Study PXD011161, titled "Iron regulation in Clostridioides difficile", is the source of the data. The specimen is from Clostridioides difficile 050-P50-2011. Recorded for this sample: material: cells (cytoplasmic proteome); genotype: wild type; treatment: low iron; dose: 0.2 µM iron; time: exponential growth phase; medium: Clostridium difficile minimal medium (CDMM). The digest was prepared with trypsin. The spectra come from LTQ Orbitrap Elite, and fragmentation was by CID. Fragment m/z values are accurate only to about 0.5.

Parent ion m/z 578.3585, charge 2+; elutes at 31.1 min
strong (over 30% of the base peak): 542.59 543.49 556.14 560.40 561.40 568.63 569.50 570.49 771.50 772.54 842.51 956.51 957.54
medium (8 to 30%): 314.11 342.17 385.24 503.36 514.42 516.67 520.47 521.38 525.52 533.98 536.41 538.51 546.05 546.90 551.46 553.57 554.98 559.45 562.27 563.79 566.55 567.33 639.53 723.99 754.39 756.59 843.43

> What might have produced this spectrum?
AKNAPILLTSK [99%]

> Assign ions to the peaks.
- b3, 314.11
- b4, 385.24
- y5, 561.40
- y5 13C, 562.27
- parent-H2O^2, 569.50
- y7, 771.50
- y7 13C, 772.54
- y8, 842.51
- y8 13C, 843.43
- y9, 956.51

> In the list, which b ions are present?
b3 and b4.